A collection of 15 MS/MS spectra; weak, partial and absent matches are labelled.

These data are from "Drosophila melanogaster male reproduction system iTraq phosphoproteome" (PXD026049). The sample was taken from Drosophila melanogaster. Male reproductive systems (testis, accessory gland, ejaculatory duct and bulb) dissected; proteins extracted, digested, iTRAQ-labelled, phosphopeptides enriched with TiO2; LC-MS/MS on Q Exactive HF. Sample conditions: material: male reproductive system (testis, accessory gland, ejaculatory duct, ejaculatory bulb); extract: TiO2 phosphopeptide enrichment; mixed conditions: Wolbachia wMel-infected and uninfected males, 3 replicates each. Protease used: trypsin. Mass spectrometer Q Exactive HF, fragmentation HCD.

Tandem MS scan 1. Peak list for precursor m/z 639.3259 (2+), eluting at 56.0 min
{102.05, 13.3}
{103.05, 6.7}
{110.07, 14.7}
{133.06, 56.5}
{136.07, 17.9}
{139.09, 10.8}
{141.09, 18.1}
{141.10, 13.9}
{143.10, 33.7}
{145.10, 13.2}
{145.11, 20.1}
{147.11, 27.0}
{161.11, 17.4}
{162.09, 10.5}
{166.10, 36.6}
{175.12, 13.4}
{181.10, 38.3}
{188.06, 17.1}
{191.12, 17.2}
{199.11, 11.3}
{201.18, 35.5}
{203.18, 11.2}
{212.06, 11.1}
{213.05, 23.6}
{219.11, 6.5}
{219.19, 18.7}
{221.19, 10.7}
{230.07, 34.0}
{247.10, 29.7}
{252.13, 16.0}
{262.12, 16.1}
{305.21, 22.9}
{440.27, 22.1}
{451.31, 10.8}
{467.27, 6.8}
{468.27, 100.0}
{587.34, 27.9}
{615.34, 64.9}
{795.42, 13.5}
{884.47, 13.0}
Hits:
#1 (itraq8)-YFPTAFNN - secure, 99%
Calculated monoisotopic mass: 1276.6395 Da
Bond coverage: 5 of 7
Stretches of unproven order: P3-A5
Assignments:
| m/z | ion |
|---|---|
| 468.27 | b1 |
| 615.34 | b2 |
| 133.06 | y1 |
| 230.07 | y2-NH3 |
| 247.10 | y2 |
| 587.34 | a2 |
| 305.21 | tag ion |
| 440.27 | a1 |
| 136.07 | immonium Y |
| 795.42 | b4-H2O |
| 884.47 | b5 |

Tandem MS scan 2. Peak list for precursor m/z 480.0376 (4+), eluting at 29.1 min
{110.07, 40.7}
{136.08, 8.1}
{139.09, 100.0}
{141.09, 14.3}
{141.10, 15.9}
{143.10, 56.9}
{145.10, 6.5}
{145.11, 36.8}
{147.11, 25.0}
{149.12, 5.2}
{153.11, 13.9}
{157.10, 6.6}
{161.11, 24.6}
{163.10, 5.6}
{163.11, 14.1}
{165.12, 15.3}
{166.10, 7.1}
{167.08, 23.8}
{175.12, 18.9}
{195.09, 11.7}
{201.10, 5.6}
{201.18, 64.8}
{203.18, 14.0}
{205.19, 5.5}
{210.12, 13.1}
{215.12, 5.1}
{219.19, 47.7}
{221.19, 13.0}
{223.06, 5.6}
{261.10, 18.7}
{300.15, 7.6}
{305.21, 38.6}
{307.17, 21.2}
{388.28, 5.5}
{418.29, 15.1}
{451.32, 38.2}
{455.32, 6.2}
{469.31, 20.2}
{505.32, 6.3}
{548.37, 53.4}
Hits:
#1 (itraq8)-LSK(itraq8)PAS(ph)PPK(itraq8) - secure, 98%
Calculated monoisotopic mass: 1916.1264 Da
Bond coverage: 5 of 8
Taxon: Drosophila melanogaster
Stretches of unproven order: P4-P7
Assignments:
| m/z | ion |
|---|---|
| 548.37 | y2 |
| 305.21 | tag ion |
| 451.32 | y1 |
| 469.31 | b3²⁺ |
| 418.29 | b1 |
| 505.32 | b2 |

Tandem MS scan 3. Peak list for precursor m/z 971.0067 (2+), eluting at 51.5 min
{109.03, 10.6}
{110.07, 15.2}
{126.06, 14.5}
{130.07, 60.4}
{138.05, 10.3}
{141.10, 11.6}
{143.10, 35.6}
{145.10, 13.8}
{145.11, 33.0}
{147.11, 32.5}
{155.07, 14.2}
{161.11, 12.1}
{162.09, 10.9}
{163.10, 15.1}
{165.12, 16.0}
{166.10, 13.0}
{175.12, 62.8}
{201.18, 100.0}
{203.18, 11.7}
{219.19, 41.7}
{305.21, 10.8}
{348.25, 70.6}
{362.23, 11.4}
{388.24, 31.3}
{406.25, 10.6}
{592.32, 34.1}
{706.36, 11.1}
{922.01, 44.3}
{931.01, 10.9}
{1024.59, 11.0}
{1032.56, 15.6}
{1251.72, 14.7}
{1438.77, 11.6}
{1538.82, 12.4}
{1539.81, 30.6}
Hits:
#1 (itraq8)-TADNINVVQS(ph)NLIR - probable, 90%
Calculated monoisotopic mass: 1940.0035 Da
Bond coverage: 5 of 13
Stretches of unproven order: A2-D3, I5-V7, V8-I13
Assignments:
| m/z | ion |
|---|---|
| 175.12 | y1 |
| 922.01 | prec-H3PO4²⁺ |
| 592.32 | b3 |
| 1032.56 | b7 |
| 1251.72 | y11-H3PO4 |
| 706.36 | b4 |
| 1024.59 | y9-H3PO4 |
| 305.21 | tag ion |
| 406.25 | b1 |

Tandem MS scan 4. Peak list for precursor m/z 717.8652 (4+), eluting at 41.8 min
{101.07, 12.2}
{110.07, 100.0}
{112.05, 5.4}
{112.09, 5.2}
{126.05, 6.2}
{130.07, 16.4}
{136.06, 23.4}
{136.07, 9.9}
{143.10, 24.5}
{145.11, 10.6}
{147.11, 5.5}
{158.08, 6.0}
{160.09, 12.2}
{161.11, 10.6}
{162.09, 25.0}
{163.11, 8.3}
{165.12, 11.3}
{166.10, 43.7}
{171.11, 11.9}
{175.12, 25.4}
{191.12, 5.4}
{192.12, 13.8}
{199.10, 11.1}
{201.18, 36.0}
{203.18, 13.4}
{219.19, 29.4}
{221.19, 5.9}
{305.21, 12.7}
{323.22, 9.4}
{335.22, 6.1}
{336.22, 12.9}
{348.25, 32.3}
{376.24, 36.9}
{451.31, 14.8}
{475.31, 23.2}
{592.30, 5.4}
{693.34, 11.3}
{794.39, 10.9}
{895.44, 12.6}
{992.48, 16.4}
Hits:
#1 (itraq8)-AVPELLTTRS(ph)DTAHPTTTATSSAR - outside chance, 30%
#2 (itraq8)-AVPELLT(ph)TRSDTAHPTTTATSSAR - outside chance, 20%
#3 (itraq8)-AVPELLTTRSDT(ph)AHPTTTATSSAR - outside chance, 20%
#4 (itraq8)-AVPELLTT(ph)RSDTAHPTTTATSSAR - outside chance, 15%
Assignments under the best match:
| m/z | ion |
|---|---|
| 110.07 | immonium H |
| 376.24 | b1 |
| 348.25 | a1 |
| 175.12 | y1 |
| 475.31 | b2 |
| 992.48 | y10 |
| 305.21 | tag ion |
| 895.44 | y9 |
| 693.34 | y7 |
| 794.39 | y8 |
| 592.30 | y6 |
| 112.09 | immonium R-NH3 |

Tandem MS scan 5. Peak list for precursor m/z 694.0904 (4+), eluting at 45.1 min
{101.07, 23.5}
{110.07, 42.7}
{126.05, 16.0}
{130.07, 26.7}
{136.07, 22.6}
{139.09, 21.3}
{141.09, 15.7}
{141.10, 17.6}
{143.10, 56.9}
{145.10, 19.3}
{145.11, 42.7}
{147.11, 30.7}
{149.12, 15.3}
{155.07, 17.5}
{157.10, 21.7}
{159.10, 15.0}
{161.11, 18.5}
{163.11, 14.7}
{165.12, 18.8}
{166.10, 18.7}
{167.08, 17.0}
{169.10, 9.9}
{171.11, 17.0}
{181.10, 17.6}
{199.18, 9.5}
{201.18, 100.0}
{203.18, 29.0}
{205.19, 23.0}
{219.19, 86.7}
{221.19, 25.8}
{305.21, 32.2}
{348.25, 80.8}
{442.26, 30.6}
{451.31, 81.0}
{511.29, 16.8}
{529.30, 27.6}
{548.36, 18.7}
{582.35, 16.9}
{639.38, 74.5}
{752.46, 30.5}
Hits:
#1 (itraq8)-HSPSGGASGGGDAS(ph)PTSNLLGMK(itraq8) - uncertain, 40%
#2 (itraq8)-HSPSGGAS(ph)GGGDASPTSNLLGMK(itraq8) - outside chance, 15%
#3 (itraq8)-HSPS(ph)GGASGGGDASPTSNLLGMK(itraq8) - outside chance, 15%
#4 (itraq8)-HSPSGGASGGGDASPTS(ph)NLLGMK(itraq8) - outside chance, 10%
Assignments under the best match:
| m/z | ion |
|---|---|
| 451.31 | y1 |
| 639.38 | y3 |
| 110.07 | immonium H |
| 305.21 | tag ion |
| 442.26 | b1 |
| 752.46 | y4 |
| 529.30 | b2 |
| 582.35 | y2 |
| 511.29 | b2-H2O |

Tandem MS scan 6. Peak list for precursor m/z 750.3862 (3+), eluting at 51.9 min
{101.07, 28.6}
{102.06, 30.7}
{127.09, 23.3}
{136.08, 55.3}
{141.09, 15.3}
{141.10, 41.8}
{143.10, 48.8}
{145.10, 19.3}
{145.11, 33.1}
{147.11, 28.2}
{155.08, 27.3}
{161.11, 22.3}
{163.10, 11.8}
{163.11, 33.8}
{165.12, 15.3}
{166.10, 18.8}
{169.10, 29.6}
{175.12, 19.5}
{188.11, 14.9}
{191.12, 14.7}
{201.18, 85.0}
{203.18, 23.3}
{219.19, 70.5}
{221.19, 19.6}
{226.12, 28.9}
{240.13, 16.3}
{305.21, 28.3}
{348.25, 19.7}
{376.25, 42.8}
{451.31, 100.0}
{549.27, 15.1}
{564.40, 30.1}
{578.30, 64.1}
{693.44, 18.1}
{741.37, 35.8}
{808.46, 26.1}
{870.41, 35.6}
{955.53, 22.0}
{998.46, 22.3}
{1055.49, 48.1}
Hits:
#1 (itraq8)-ASDYEQGPAAFDELK(itraq8) - secure, 99%
Calculated monoisotopic mass: 2248.1473 Da
Bond coverage: 11 of 14
Taxon: Drosophila melanogaster
Stretches of unproven order: S2-D3, P8-A10
Assignments:
| m/z | ion |
|---|---|
| 451.31 | y1 |
| 578.30 | b3 |
| 136.08 | immonium Y |
| 1055.49 | b7 |
| 376.25 | b1 |
| 141.10 | PA-CO internal |
| 741.37 | b4 |
| 870.41 | b5 |
| 102.06 | immonium E |
| 564.40 | y2 |
| 169.10 | PA internal |
| 226.12 | GPA internal |
| 101.07 | immonium Q |
| 305.21 | tag ion |
| 155.08 | GP internal |
| 808.46 | y4 |
| 127.09 | GP-CO internal |
| 998.46 | b6 |
| 955.53 | y5 |
| 348.25 | a1 |
| 693.44 | y3 |
| 240.13 | PAA internal |

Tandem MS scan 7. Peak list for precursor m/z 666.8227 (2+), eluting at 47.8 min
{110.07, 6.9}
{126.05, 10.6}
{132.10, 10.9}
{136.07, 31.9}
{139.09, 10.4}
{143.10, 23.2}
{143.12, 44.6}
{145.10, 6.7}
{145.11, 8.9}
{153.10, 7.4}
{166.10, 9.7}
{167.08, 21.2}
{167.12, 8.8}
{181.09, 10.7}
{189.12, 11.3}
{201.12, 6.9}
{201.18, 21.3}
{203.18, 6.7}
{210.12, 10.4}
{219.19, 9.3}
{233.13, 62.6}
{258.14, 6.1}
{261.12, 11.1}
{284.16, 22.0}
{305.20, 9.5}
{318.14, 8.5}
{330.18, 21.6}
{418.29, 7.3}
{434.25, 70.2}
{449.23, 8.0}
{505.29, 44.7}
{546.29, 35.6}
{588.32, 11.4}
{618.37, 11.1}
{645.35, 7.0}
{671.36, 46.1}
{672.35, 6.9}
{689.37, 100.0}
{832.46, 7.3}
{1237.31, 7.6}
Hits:
#1 (itraq8)-EATT(ph)PPYGI - favoured, 65%
#2 (itraq8)-EAT(ph)TPPYGI - outside chance, 30%
Taxon: Drosophila melanogaster
Assignments under the best match:
| m/z | ion |
|---|---|
| 689.37 | b4-H3PO4 |
| 434.25 | b1 |
| 233.13 | PY-CO internal |
| 505.29 | b2 |
| 546.29 | y5 |
| 136.07 | immonium Y |
| 588.32 | b3-H2O |
| 189.12 | y2 |
| 261.12 | PY internal |
| 132.10 | y1 |
| 449.23 | y4 |

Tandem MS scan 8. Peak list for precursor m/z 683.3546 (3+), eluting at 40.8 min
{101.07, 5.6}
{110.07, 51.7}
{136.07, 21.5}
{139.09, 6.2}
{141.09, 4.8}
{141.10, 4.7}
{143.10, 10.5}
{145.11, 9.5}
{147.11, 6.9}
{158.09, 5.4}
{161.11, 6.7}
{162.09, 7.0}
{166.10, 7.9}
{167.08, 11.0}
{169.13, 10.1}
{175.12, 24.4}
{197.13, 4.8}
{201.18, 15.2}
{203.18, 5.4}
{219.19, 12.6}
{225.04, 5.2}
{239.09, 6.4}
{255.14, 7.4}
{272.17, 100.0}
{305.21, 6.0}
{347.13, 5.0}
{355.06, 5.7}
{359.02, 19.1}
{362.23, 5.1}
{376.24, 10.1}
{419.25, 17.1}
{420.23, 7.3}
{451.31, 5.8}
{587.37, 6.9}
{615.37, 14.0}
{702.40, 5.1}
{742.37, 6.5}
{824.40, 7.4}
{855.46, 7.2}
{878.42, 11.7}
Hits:
#1 (itraq8)-GGPVSQS(ph)PVLLQNDPR - probable, 90%
Calculated monoisotopic mass: 2047.0406 Da
Bond coverage: 8 of 15
Stretches of unproven order: P3-V4, Q6-V9, L11-D14
Assignments:
| m/z | ion |
|---|---|
| 272.17 | y2 |
| 175.12 | y1 |
| 419.25 | b2 |
| 615.37 | b4 |
| 255.14 | y2-NH3 |
| 855.46 | y7 |
| 742.37 | y6 |
| 305.21 | tag ion |
| 101.07 | immonium Q |
| 158.09 | y1-NH3 |
| 362.23 | b1 |
| 702.40 | b5 |

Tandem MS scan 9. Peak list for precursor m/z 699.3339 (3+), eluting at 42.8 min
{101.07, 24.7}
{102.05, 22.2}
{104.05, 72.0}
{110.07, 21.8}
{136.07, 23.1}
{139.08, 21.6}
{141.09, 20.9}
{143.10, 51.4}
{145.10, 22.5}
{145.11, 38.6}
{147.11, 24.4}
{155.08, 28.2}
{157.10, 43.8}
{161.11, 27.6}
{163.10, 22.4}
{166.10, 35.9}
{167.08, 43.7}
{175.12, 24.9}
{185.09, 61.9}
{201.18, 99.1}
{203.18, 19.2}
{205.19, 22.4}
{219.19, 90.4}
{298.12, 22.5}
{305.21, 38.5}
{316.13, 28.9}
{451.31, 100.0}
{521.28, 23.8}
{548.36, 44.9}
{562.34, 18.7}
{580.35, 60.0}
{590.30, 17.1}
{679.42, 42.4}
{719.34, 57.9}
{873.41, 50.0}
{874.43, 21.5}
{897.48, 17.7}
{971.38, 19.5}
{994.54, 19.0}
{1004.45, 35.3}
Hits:
#1 (itraq8)-SES(ph)EPGMPSMVEK(itraq8) - secure, 98%
Calculated monoisotopic mass: 2094.9828 Da
Bond coverage: 7 of 12
Taxon: Drosophila melanogaster
Stretches of unproven order: S1-E2, S3-G6, S9-M10
Assignments:
| m/z | ion |
|---|---|
| 451.31 | y1 |
| 104.05 | immonium M |
| 580.35 | y2 |
| 719.34 | b4-H3PO4 |
| 873.41 | b6-H3PO4 |
| 679.42 | y3 |
| 305.21 | tag ion |
| 1004.45 | b7-H3PO4 |
| 316.13 | MPS internal |
| 521.28 | b2 |
| 298.12 | MPS-H2O internal |
| 102.05 | immonium E |
| 971.38 | b6 |
| 994.54 | y6 |
| 562.34 | y2-H2O |
| 897.48 | y5 |
| 590.30 | b3-H3PO4 |

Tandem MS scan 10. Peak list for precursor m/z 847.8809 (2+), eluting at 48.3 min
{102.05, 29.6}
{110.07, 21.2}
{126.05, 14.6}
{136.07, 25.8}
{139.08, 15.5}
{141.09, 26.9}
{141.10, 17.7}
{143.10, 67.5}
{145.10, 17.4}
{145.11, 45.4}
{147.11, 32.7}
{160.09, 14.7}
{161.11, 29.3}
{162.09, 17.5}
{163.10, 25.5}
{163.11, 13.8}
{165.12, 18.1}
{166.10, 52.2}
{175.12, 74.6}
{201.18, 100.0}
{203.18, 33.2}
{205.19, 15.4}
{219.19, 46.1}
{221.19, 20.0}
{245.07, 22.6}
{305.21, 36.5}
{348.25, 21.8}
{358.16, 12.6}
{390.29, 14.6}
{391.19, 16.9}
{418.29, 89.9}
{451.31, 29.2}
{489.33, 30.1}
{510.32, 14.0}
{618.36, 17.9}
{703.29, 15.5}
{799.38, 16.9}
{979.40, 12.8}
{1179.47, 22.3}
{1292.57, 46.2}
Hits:
#1 (itraq8)-LAEFENS(ph)ESER - probable, 90%
#2 (itraq8)-LAEFENSES(ph)ER - outside chance, 10%
Calculated monoisotopic mass: 1693.7503 Da
Bond coverage: 4 of 10
Taxon: Drosophila melanogaster
Stretches of unproven order: E3-E8, S9-E10
Assignments under the best match:
| m/z | ion |
|---|---|
| 418.29 | b1 |
| 175.12 | y1 |
| 489.33 | b2 |
| 102.05 | immonium E |
| 391.19 | y3 |
| 703.29 | y6-H3PO4 |
| 390.29 | a1 |
| 979.40 | y8-H3PO4 |

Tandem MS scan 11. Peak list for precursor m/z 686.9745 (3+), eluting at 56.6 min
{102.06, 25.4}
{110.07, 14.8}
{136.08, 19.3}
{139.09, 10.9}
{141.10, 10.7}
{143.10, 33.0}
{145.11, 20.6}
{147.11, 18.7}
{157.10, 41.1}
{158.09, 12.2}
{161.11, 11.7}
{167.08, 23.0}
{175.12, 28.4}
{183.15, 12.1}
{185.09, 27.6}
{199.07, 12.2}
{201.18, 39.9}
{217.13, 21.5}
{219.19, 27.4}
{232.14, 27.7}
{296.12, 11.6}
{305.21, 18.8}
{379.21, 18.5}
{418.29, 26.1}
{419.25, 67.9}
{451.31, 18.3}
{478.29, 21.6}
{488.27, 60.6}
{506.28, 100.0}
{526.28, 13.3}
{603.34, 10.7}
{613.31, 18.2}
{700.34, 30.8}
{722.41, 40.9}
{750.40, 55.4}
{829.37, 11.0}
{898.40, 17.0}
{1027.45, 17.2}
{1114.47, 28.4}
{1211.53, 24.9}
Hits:
#1 (itraq8)-NSPFPSES(ph)ESSFFGR - probable, 95%
Calculated monoisotopic mass: 2057.9039 Da
Bond coverage: 11 of 14
Taxon: Drosophila melanogaster
Stretches of unproven order: P5-S8
Assignments:
| m/z | ion |
|---|---|
| 506.28 | b2 |
| 419.25 | b1 |
| 488.27 | b2-H2O |
| 750.40 | b4 |
| 157.10 | SP-CO internal |
| 722.41 | a4 |
| 700.34 | y6 |
| 175.12 | y1 |
| 1114.47 | y10-H3PO4 |
| 232.14 | y2 |
| 185.09 | SP internal |
| 102.06 | immonium E |
| 1211.53 | y11-H3PO4 |
| 167.08 | SP-H2O internal |
| 478.29 | a2 |
| 379.21 | y3 |
| 613.31 | y5 |
| 1027.45 | y9-H3PO4 |
| 898.40 | y8-H3PO4 |
| 526.28 | y4 |
| 158.09 | y1-NH3 |
| 829.37 | y7 |
| 603.34 | b3 |

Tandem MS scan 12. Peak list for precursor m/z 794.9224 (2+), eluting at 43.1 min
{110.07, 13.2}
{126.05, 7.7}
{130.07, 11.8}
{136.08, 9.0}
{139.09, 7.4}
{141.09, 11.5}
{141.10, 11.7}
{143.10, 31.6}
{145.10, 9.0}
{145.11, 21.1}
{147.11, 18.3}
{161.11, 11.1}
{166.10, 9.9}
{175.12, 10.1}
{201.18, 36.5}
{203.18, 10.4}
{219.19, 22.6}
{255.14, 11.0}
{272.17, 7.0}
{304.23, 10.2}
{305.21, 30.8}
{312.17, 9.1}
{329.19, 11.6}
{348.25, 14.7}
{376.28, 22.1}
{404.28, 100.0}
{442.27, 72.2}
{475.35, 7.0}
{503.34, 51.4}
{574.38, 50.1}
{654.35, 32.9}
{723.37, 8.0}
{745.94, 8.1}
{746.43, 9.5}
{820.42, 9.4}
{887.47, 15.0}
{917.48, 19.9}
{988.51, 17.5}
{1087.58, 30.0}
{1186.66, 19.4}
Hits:
#1 (itraq8)-VVAPPS(ph)PDLGPR - secure, 99%
Calculated monoisotopic mass: 1587.8329 Da
Bond coverage: 8 of 11
Taxon: Drosophila melanogaster
Stretches of unproven order: P4-S6, P7-D8
Assignments:
| m/z | ion |
|---|---|
| 404.28 | b1 |
| 442.27 | y4 |
| 503.34 | b2 |
| 574.38 | b3 |
| 654.35 | y6 |
| 305.21 | tag ion |
| 1087.58 | y11-H3PO4 |
| 376.28 | a1 |
| 917.48 | b6-H2O |
| 988.51 | y10-H3PO4 |
| 329.19 | y3 |
| 255.14 | y2-NH3 |
| 175.12 | y1 |
| 746.43 | prec-H3PO4²⁺+i |
| 820.42 | y8-H3PO4 |
| 312.17 | y3-NH3 |
| 745.94 | prec-H3PO4²⁺ |
| 723.37 | y7-H3PO4 |
| 475.35 | a2 |
| 272.17 | y2 |

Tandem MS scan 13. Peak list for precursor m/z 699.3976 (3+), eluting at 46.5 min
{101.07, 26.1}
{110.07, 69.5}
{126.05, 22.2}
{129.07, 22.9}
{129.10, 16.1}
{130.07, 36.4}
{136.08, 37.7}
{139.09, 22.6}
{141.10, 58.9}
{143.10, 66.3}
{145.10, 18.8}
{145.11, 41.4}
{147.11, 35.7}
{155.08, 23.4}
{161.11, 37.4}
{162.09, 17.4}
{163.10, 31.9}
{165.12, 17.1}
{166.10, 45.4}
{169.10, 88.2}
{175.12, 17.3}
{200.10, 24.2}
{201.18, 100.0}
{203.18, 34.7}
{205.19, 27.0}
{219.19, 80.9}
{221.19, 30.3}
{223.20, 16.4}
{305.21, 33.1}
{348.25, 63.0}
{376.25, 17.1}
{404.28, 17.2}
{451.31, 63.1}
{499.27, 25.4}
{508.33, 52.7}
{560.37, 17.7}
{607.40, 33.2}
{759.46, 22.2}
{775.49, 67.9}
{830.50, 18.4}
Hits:
#1 (itraq8)-RAS(ph)GGPNALLPAVGK(itraq8) - probable, 90%
Calculated monoisotopic mass: 2095.1764 Da
Bond coverage: 4 of 14
Taxon: Drosophila melanogaster
Stretches of unproven order: R1-L10, P11-A12
Assignments:
| m/z | ion |
|---|---|
| 775.49 | y5 |
| 451.31 | y1 |
| 508.33 | y2 |
| 607.40 | y3 |
| 499.27 | b8-H3PO4²⁺ |

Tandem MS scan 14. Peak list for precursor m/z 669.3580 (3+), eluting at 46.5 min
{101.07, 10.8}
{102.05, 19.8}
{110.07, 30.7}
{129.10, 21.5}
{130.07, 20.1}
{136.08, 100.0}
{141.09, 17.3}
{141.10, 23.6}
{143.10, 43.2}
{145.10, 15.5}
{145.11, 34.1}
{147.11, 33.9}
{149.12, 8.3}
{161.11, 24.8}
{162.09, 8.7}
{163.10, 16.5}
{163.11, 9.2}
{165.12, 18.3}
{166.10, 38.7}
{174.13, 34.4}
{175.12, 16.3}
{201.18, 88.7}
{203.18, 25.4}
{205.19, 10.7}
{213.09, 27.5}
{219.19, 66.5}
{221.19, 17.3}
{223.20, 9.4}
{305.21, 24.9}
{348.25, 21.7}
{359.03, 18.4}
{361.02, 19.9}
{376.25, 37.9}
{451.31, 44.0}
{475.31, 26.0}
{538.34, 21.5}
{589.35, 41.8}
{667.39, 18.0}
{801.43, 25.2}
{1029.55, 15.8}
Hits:
#1 (itraq8)-AVNPDVEFYESK(itraq8) - secure, 99%
Calculated monoisotopic mass: 2005.0618 Da
Bond coverage: 7 of 11
Taxon: Drosophila melanogaster
Stretches of unproven order: P4-D5, V6-Y9
Assignments:
| m/z | ion |
|---|---|
| 136.08 | immonium Y |
| 451.31 | y1 |
| 589.35 | b3 |
| 376.25 | b1 |
| 475.31 | b2 |
| 801.43 | b5 |
| 305.21 | tag ion |
| 348.25 | a1 |
| 538.34 | y2 |
| 102.05 | immonium E |
| 667.39 | y3 |

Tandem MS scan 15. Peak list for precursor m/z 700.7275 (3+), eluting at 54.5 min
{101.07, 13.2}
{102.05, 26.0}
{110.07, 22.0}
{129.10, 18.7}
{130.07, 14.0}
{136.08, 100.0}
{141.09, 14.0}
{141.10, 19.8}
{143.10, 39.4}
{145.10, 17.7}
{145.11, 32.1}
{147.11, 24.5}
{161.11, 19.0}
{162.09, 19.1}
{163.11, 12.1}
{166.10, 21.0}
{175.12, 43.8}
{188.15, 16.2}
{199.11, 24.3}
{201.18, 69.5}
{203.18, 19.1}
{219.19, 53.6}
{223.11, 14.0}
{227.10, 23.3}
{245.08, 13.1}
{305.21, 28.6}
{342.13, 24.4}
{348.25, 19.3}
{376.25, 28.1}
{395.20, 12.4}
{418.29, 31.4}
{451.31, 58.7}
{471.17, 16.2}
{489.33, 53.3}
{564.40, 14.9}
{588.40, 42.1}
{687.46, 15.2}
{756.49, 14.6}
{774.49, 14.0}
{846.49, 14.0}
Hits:
#1 (itraq8)-IAVVSYEPEDEIK(itraq8) - secure, 99%
Calculated monoisotopic mass: 2099.1612 Da
Bond coverage: 7 of 12
Taxon: Drosophila melanogaster
Stretches of unproven order: Y6-E11
Assignments:
| m/z | ion |
|---|---|
| 136.08 | immonium Y |
| 451.31 | y1 |
| 489.33 | b2 |
| 588.40 | b3 |
| 418.29 | b1 |
| 305.21 | tag ion |
| 102.05 | immonium E |
| 471.17 | EPED internal |
| 687.46 | b4 |
| 564.40 | y2 |
| 756.49 | b5-H2O |
| 774.49 | b5 |